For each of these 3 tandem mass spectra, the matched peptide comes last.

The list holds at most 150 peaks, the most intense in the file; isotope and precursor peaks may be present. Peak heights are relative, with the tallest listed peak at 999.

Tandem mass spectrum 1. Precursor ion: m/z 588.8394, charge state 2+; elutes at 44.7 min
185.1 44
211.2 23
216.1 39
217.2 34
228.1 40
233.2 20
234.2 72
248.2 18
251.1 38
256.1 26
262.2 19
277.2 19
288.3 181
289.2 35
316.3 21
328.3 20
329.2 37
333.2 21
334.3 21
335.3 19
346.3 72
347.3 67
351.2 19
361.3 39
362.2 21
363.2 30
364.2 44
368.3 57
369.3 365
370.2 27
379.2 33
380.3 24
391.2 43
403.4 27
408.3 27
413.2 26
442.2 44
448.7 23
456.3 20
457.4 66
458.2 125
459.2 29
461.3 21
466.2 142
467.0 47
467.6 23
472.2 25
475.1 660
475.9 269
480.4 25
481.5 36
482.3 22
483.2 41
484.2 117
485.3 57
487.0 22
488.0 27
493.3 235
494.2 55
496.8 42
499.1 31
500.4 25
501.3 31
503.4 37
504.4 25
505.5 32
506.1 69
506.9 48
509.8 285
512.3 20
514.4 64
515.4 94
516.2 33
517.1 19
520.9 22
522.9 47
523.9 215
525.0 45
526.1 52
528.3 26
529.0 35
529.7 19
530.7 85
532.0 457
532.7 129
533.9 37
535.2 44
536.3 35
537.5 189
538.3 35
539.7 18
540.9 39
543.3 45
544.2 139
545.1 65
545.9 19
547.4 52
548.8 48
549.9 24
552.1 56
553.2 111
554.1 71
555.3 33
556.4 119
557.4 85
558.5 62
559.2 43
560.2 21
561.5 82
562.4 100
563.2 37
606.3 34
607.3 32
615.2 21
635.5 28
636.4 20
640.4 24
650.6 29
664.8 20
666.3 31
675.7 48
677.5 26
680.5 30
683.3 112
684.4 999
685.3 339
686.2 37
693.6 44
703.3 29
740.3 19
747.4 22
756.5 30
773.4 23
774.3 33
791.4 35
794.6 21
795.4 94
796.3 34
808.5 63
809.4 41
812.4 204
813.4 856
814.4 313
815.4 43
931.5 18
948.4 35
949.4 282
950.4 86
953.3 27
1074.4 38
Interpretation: INK(+8.01)ELSDLAR(+10.01), 0.99
Protein match: Ubiquitin-conjugating enzyme E2 D3 (UBE2D3, P61077)
Residues: 6-15
Protein's organism: Homo sapiens
Matched peaks: y1+ at 185.1, y2+ at 256.1, y3+ at 369.3, y4+ at 484.2, y6+ at 684.4, y7+ at 813.4, y8+ at 949.4, y9++ at 532.7, b2+ at 228.1, b3+ at 364.2, b4+ at 493.3, b5+ at 606.3, b7+ at 808.5, y5-H2O+ at 553.2, y7-H2O+ at 795.4, b2-NH3+ at 211.2, b3-H2O+ at 346.3, b7-NH3+ at 791.4, y4-H2O+ or y8-H2O++ at 466.2, y8++ or b4-H2O+ at 475.1, y3+ iso1 at 370.2, b4+ iso1 at 494.2, y6+ iso1 at 685.3, b7+ iso1 at 809.4, y7+ iso1 at 814.4, y8+ iso1 at 950.4

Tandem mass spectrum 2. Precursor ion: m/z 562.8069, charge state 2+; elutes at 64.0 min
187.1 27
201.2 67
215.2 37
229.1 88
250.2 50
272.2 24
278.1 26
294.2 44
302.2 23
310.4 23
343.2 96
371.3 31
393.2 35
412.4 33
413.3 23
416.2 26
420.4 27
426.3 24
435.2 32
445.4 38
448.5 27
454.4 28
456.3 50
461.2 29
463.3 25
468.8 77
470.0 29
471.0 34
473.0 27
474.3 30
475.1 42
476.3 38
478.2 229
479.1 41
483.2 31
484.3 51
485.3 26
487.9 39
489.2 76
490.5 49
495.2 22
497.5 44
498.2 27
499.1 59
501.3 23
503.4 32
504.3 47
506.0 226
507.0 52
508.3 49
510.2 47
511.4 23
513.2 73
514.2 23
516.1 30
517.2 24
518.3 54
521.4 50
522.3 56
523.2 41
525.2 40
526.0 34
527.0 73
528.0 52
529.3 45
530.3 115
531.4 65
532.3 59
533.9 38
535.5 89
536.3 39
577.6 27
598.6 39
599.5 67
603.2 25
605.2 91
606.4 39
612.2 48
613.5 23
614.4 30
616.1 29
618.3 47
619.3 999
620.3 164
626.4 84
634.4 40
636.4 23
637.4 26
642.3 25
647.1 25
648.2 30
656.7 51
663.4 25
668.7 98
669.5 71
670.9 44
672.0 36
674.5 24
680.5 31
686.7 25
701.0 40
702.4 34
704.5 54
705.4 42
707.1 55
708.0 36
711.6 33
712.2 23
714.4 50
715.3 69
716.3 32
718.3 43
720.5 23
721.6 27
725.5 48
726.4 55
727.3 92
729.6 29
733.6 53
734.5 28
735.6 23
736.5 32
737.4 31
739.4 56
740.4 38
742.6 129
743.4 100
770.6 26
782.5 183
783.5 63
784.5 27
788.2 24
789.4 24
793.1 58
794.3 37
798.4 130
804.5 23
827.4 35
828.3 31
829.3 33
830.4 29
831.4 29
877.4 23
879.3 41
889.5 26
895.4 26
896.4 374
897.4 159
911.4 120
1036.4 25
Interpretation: VENYPEVIR(+6.02), 0.99
Protein match: Exportin-7 (XPO7, Q9UIA9)
Residues: 349-357
Protein's organism: Homo sapiens
Matched peaks: y2+ at 294.2, y3+ at 393.2, y4+ at 522.3, y5+ at 619.3, y6+ at 782.5, y7+ at 896.4, b2+ at 229.1, b3+ at 343.2, b5+ at 603.2, b7+ at 831.4, b4-NH3+ at 489.2, b6-NH3+ at 715.3, a4+ at 478.2, y5+ iso1 at 620.3, b6-NH3+ iso1 at 716.3, y6+ iso1 at 783.5, y7+ iso1 at 897.4

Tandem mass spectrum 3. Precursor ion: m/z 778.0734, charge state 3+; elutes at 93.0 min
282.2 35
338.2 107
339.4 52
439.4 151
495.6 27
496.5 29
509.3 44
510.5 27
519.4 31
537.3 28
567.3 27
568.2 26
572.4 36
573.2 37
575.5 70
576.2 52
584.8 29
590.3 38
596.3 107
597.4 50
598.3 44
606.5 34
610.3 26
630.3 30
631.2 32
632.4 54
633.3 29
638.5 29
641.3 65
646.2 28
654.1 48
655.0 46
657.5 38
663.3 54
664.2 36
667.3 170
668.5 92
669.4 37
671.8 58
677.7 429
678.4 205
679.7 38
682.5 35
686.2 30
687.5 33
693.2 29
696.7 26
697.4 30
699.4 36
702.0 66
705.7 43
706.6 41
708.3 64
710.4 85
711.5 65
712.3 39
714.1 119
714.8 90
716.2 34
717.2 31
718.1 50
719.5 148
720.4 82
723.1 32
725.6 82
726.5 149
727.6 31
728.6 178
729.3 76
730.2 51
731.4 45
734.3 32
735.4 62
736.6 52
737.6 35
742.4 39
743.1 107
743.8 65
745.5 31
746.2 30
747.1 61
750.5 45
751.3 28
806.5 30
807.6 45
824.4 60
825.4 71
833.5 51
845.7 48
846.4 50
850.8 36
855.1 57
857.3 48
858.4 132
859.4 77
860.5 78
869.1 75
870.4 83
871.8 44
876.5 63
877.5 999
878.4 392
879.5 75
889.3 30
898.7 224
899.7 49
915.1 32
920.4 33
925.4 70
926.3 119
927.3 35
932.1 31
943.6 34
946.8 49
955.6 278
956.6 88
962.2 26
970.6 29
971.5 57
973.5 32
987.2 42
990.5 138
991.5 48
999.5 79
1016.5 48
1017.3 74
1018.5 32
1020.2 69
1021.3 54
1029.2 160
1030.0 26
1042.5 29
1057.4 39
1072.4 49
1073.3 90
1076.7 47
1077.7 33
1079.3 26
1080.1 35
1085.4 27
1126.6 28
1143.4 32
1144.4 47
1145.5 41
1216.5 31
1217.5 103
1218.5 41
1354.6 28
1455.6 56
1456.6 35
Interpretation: SSTFNSQEPHNILPLASSQIR(+6.02), 0.99
Protein match: Conserved oligomeric Golgi complex subunit 1 (COG1, Q8WTW3)
Residues: 890-910
Protein's organism: Homo sapiens
Matched peaks: y4+ at 509.3, y5+ at 596.3, y6+ at 667.3, y8+ at 877.5, y8++ at 439.4, y9+ at 990.5, y11+ at 1217.5, y12++ at 677.7, y13++ at 726.5, y16++ at 898.7, y17++ at 955.6, y18++ at 1029.2, b13+ at 1455.6, b13++ at 728.6, b7-H2O+ at 734.3, b13-H2O++ at 719.5, y5+ iso1 at 597.4, y6+ iso1 at 668.5, y8+ iso1 at 878.4, y9+ iso1 at 991.5, y11+ iso1 at 1218.5, b13+ iso1 at 1456.6

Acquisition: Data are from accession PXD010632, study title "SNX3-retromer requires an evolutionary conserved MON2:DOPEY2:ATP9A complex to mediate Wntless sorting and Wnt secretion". The material is from Homo sapiens. The study identifies interaction partners of the retromer-associated sorting nexin SNX3 in human cells to understand how SNX3-retromer sorts the Wnt chaperone Wntless. GFP, GFP-SNX3 and GFP-SNX12 expressing RPE-1 cells were SILAC-labelled, immunoisolated with GFP traps, pooled and analysed together in one multiplexed LC-MS/MS dataset. Conditions of this sample: strain: RPE-1; material: cell lysate; extract: GFP nanotrap immunoprecipitation; silac channels: GFP (light), GFP-SNX3 (medium), GFP-SNX12 (heavy). Enzyme used for proteolysis: trypsin. For these measurements the instrument was LTQ Orbitrap Velos and fragmentation was done by CID. Fragment m/z values are accurate only to about 0.5.